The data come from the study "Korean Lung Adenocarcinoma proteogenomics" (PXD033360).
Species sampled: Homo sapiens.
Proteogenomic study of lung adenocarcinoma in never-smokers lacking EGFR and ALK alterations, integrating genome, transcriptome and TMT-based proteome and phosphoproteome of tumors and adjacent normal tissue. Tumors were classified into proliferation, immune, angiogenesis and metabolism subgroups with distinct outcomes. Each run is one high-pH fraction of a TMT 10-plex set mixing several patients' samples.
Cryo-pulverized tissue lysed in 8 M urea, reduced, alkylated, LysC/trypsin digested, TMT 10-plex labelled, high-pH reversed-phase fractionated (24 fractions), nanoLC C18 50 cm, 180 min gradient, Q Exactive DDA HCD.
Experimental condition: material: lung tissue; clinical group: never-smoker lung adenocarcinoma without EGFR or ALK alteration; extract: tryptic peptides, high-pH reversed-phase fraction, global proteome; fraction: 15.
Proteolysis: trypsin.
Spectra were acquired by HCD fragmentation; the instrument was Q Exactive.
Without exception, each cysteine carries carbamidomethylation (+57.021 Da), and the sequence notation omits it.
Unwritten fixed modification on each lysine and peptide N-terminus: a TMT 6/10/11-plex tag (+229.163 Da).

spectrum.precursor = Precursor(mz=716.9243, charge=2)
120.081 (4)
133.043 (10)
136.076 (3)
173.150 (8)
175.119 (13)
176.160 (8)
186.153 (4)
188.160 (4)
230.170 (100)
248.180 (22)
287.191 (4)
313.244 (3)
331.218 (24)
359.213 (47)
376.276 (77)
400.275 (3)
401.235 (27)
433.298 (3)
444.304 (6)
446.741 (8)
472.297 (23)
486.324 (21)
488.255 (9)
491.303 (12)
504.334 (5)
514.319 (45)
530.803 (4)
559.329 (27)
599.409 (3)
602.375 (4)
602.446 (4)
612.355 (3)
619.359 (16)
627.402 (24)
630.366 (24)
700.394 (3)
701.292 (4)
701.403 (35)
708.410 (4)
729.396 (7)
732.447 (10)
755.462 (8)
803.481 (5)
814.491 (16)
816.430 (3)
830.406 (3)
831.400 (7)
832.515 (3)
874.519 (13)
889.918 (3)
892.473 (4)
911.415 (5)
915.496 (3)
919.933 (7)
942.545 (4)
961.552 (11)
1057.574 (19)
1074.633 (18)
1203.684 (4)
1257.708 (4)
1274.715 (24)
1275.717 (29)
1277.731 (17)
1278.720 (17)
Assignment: ELSAALQDK, 0.99
Modifications: only the fixed ones
Theoretical neutral mass: 1431.8339 Da
Bond coverage: 8 of 8
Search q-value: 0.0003
Protein: Nuclear mitotic apparatus protein 1 (NUMA1, Q14980)
Protein's organism: Homo sapiens
Measured neutral mass: 1431.834 Da
Peak assignments:
120.081 (4) (?)
133.043 (10) (?)
136.076 (3) (?)
173.150 (8) (?)
175.119 (13) (?)
176.160 (8) (?)
186.153 (4) (?)
188.160 (4) (?)
230.170 (100) (tag ion)
248.180 (22) (?)
287.191 (4) (?)
313.244 (3) (?)
331.218 (24) (a1)
359.213 (47) (b1)
376.276 (77) (y1)
400.275 (3) (?)
401.235 (27) (?)
433.298 (3) (?)
444.304 (6) (a2)
446.741 (8) (?)
472.297 (23) (b2)
486.324 (21) (?)
488.255 (9) (?)
491.303 (12) (y2)
504.334 (5) (?)
514.319 (45) (?)
530.803 (4) (?)
559.329 (27) (b3)
599.409 (3) (?)
602.375 (4) (a4)
602.446 (4) (?)
612.355 (3) (b4-H2O)
619.359 (16) (y3)
627.402 (24) (?)
630.366 (24) (b4)
700.394 (3) (?)
701.292 (4) (?)
701.403 (35) (b5)
708.410 (4) (precursor-NH3++)
729.396 (7) (?)
732.447 (10) (y4)
755.462 (8) (?)
803.481 (5) (y5)
814.491 (16) (b6)
816.430 (3) (?)
830.406 (3) (?)
831.400 (7) (?)
832.515 (3) (?)
874.519 (13) (y6)
889.918 (3) (?)
892.473 (4) (?)
911.415 (5) (?)
915.496 (3) (?)
919.933 (7) (?)
942.545 (4) (b7)
961.552 (11) (y7)
1057.574 (19) (b8)
1074.633 (18) (y8)
1203.684 (4) (?)
1257.708 (4) (?)
1274.715 (24) (?)
1275.717 (29) (?)
1277.731 (17) (?)
1278.720 (17) (?)